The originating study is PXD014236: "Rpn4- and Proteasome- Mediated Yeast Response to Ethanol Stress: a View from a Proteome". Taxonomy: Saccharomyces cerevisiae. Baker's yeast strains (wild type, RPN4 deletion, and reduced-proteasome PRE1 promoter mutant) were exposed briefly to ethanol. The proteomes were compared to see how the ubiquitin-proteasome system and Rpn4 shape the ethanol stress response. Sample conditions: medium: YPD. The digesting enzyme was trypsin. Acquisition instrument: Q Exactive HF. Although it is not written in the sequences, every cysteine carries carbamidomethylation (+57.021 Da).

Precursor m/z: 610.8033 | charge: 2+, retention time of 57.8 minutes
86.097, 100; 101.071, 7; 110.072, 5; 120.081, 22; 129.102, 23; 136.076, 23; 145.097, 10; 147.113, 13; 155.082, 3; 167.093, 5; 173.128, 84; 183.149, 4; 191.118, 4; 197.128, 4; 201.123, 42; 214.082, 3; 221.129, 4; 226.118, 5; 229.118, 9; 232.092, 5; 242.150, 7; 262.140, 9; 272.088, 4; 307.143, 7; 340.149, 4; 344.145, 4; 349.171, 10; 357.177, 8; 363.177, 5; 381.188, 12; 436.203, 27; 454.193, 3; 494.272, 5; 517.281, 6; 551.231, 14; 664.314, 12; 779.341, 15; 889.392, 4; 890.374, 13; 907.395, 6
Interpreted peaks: 147.113 y1 | 262.140 y2 | 349.171 y3 | 436.203 y4 | 551.231 y5 | 664.314 y6 | 779.341 y7 | 907.395 y8 | 201.123 b2 | 129.102 y1-H2O | 889.392 y8-H2O | 890.374 y8-NH3 | 173.128 a2 | 229.118 int DL | 242.150 int IQ | 344.145 int DLD | 357.177 int IQD | 86.097 immonium L/I | 101.071 immonium Q
Top candidate: SLIQDLDSSDK [firm]
Monoisotopic mass: 1219.5932 Da
Mass error: -1.0 ppm
Cleavages seen: 9 of 10
Protein match: Nucleolar protein 58 (NOP58, Q12499)
Residues: 27-37
Protein's organism: Saccharomyces cerevisiae
Termini: one end was not made by the enzyme